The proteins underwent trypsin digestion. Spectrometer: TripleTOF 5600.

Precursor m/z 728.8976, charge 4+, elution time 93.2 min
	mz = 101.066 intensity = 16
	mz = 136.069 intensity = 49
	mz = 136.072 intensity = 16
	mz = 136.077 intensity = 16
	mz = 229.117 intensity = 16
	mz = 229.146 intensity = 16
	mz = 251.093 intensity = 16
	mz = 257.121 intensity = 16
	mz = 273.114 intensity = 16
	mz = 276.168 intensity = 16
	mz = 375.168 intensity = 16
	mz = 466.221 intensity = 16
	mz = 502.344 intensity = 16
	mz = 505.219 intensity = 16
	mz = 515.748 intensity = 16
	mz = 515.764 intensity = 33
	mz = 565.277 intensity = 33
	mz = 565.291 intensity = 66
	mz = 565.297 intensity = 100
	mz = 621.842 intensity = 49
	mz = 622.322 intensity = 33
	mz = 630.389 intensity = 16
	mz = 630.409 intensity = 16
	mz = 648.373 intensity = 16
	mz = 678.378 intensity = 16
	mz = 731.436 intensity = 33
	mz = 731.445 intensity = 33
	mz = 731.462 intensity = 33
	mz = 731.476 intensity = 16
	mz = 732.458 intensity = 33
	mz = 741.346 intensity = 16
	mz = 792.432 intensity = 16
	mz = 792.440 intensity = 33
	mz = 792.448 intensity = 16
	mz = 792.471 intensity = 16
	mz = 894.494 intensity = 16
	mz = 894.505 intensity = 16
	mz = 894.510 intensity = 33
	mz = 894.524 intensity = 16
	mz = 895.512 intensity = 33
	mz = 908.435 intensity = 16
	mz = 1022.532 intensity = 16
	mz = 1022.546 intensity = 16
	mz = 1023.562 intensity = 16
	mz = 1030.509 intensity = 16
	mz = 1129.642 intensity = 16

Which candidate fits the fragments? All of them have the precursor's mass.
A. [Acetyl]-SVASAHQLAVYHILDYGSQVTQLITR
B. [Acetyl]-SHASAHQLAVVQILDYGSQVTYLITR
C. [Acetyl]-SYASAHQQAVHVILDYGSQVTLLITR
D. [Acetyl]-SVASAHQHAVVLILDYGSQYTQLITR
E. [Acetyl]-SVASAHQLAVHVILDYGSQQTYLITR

Pick D, [Acetyl]-SVASAHQHAVVLILDYGSQYTQLITR. The number of matched b and y ions is 5 for A, 2 for B, 2 for C, 14 for D and 8 for E.

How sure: 99%
Peak annotations:
ion	m/z
immonium Y	136.077
b2	229.117
y2	276.168
b9++	466.221
y4	502.344
b10++	515.764
b11++	565.291
b12++	621.842
y5	630.389
b13++	678.378
y6	731.445
b15++	792.432
y7	894.505
y8	1022.546
b10	1030.509